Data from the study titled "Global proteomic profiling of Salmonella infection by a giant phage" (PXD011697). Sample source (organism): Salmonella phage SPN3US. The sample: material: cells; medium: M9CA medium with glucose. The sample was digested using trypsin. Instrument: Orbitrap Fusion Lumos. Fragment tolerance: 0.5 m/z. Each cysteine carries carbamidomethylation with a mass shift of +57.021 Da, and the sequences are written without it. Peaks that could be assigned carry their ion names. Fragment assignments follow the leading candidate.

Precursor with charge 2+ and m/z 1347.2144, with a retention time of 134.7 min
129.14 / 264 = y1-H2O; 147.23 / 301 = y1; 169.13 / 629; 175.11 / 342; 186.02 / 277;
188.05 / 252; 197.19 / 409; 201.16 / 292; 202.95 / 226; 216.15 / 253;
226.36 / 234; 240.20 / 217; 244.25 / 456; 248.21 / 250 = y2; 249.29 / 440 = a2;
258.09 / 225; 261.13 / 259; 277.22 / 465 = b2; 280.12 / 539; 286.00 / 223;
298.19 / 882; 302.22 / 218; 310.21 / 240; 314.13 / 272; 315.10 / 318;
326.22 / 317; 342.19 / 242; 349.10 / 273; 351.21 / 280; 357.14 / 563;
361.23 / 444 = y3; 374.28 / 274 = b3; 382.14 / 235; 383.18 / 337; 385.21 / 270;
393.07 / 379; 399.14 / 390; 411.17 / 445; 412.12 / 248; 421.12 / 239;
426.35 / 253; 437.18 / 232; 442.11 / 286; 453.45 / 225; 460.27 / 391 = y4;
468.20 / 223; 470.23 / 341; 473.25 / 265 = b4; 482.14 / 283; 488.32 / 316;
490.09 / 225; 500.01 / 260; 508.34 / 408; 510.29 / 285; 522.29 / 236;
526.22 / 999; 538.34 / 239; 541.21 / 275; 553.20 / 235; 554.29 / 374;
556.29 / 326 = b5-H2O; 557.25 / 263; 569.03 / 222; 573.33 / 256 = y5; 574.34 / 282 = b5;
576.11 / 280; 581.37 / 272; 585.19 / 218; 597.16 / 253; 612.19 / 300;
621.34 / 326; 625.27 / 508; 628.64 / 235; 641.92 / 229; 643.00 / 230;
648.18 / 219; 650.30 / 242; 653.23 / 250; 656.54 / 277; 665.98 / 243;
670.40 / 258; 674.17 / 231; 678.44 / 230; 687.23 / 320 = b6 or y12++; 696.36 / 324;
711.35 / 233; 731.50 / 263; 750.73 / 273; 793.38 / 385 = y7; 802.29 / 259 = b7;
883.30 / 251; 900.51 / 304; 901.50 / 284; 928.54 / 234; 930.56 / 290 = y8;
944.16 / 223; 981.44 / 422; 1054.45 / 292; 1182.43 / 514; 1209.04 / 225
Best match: LYPVTIDVAFTTVDNNHGYIVLTK [0.99]
Formula: C125H193N29O37
Calculated monoisotopic mass: 2692.4112 Da
Backbone bonds with an ion: 12 of 23
Protein: Uncharacterized protein (SPN3US_0103, G5DEJ6)
Location: 147-170
Protein's organism: Salmonella phage
Observed mass: 2692.414 Da
Residues the ladder does not order: L1-Y2, I6-D7, V8-N16, G18-Y19